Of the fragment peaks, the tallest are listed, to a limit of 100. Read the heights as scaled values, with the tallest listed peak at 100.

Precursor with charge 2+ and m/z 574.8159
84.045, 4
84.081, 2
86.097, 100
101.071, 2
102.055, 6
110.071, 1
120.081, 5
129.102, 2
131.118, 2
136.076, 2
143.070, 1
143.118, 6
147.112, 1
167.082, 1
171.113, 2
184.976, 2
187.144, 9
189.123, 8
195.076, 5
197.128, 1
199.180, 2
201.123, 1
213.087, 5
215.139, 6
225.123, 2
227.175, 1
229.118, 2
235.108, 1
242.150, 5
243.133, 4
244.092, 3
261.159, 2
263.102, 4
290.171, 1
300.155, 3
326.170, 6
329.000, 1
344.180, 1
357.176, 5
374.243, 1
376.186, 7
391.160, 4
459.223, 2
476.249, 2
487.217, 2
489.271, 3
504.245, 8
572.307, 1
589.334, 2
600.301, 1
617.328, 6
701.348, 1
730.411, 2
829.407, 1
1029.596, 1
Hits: {"IQDFILETIG": "firm"}
Chemical formula: C53H85N11O17; Calculated monoisotopic mass: 1147.6125 Da; Precursor mass error: +4.1 ppm; Cleavages seen: 7 of 9; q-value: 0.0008; From protein: Glutamate 5-kinase (proB, C7G7F4); Location: 274-283; Measured neutral mass: 1147.617 Da; Residues whose order the peaks leave open: I1-Q2, I9-G10
Fragment annotation: 84.045 (imm(E-18)); 86.097 (imm(L/I)); 101.071 (imm(Q)); 102.055 (imm(E)); 120.081 (imm(F)); 171.113 (y2-18); 187.144 (int(TI-28)); 189.123 (y2); 197.128 (int(TI-18)); 199.180 (int(IL-28)); 215.139 (int(TI)); 225.123 (b2-17); 227.175 (int(IL)); 235.108 (int(DF-28)); 242.150 (b2); 243.133 (int(LE)); 244.092 (int(QD)); 261.159 (int(FI)); 263.102 (int(DF)); 290.171 (y3); 326.170 (int(LET-18)); 344.180 (int(LET)); 357.176 (b3); 374.243 (int(FIL)); 376.186 (int(DFI)); 391.160 (int(QDF)); 476.249 (a4); 487.217 (b4-17); 489.271 (int(DFIL)); 504.245 (b4); 589.334 (a5); 600.301 (b5-17); 617.328 (b5); 730.411 (b6)

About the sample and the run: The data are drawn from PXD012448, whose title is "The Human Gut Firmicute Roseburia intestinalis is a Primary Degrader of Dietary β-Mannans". The sample originates from Roseburia intestinalis L1-82. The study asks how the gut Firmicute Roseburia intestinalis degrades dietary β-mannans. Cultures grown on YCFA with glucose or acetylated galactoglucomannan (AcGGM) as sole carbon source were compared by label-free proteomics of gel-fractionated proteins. Sample details: strain: L1-82; genome: PRJNA30005; medium: YCFA with 0.5% glucose; time: mid-exponential phase. enzyme=trypsin. The measurements used Q Exactive as the mass spectrometer and HCD for fragmentation.